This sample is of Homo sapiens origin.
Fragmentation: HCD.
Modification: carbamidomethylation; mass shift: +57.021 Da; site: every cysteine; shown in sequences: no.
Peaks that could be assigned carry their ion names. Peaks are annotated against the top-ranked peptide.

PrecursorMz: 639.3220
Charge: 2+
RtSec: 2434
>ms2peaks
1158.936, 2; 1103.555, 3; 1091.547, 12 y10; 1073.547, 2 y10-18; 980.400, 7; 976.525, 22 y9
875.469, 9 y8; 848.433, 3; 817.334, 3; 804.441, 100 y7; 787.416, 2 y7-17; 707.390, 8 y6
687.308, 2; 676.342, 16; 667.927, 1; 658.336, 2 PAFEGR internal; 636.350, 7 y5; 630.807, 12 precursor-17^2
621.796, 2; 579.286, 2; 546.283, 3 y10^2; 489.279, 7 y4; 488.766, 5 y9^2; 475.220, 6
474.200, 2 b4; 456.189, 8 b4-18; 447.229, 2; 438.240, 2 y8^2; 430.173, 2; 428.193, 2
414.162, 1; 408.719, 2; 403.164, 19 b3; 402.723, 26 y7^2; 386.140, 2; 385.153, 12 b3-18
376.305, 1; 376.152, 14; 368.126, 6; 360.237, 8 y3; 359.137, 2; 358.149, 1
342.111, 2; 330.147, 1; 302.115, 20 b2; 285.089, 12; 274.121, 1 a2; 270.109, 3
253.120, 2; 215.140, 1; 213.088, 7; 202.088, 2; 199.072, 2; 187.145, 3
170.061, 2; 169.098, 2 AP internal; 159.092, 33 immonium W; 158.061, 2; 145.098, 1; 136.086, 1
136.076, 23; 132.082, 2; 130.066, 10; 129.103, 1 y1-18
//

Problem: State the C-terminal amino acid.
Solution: Lysine [K].

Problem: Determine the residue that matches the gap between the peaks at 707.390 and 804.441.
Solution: Spacing 97.051 -> proline (P), residue mass 97.053.

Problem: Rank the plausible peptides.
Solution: WDTAPAFEGRK
P(correct): 0.99

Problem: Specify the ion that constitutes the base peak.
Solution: Ion y7 is the peak at m/z 804.441: the last 7 residues (PAFEGRK), charge 1+.